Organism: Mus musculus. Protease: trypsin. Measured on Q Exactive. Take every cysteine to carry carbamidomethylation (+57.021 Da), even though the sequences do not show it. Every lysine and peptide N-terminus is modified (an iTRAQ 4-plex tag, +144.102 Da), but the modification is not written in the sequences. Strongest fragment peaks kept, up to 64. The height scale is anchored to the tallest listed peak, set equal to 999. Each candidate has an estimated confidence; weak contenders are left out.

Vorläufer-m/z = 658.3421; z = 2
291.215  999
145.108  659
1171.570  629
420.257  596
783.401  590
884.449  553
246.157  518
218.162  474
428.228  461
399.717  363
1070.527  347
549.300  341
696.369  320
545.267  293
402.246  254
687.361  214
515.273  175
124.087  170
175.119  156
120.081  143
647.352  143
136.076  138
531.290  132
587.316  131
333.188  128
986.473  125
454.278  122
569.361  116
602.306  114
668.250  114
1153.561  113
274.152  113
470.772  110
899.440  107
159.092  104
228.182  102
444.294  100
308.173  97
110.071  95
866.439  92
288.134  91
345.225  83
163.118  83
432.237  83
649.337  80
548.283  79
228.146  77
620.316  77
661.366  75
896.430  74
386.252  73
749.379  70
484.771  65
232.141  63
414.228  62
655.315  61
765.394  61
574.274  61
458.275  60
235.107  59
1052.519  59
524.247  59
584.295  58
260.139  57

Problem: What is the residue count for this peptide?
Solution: Residue count: 8.

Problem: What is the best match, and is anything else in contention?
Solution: TWTSFEEK
Estimated confidence: secure

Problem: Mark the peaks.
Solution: {"F immonium": 120.081, "whole tag": 145.108, "W immonium": 159.092, "a1": 218.162, "SF internal": 235.107, "b1": 246.157, "WT-CO internal": 260.139, "WT internal": 288.134, "y1": 291.215, "y2-H2O": 402.246, "b2-H2O": 414.228, "y2": 420.257, "b2": 432.237, "b3-H2O": 515.273, "y3-H2O": 531.290, "y3": 549.300, "b4-H2O": 602.306, "b4": 620.316, "p-H2O^2": 649.337, "y4": 696.369, "b5-H2O": 749.379, "y5-H2O": 765.394, "y5": 783.401, "y6-H2O": 866.439, "y6": 884.449, "b6": 896.430, "y7-H2O": 1052.519, "y7": 1070.527}

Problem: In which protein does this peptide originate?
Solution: Dynein axonemal heavy chain 2 (Dnah2, P0C6F1), residues 2394 to 2401.

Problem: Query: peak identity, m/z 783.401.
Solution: The m/z 783.401 peak is y5, meaning the last 5 residues (SFEEK), charge 1+.

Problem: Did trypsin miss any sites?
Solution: Missed sites: 0.

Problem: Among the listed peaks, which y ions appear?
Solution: y1, y2, y3, y4, y5, y6 and y7.